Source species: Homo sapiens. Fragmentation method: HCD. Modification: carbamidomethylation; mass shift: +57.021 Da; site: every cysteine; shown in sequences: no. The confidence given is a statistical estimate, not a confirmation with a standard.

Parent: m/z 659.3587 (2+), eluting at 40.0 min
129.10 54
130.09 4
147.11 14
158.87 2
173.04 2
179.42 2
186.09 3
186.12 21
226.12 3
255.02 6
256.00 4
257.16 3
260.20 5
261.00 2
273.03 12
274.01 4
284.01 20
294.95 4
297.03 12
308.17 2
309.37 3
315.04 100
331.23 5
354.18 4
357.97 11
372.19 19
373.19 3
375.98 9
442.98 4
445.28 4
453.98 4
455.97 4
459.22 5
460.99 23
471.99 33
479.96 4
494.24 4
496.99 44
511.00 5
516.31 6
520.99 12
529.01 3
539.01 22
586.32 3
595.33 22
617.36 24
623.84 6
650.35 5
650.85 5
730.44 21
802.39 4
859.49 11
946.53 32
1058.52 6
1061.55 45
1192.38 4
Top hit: AGKDSEITANALK (prob. 99%)
Modifications: none; Elemental formula: C55H96N16O21; Theoretical neutral mass: 1316.6936 Da; Matched intensity: 45%; Bond coverage: 12 of 12; Source protein: Calpain-8 (CAPN8, A6NHC0); Residues: 545-557; Residues whose order the peaks leave open: none
What each peak is:
y1: 147.11
y2: 260.20
y3: 331.23
y4: 445.28
y5: 516.31
y6: 617.36
y7: 730.44
y8: 859.49
y9: 946.53
y10: 1061.55
y11²⁺: 595.33
y12²⁺: 623.84
b3: 257.16
b4: 372.19
b5: 459.22
b8: 802.39
b10²⁺: 494.24
b11: 1058.52
y1-H2O: 129.10
y1-NH3: 130.09
y11-H2O²⁺: 586.32
b4-H2O: 354.18
precursor-H2O²⁺: 650.35
precursor-NH3²⁺: 650.85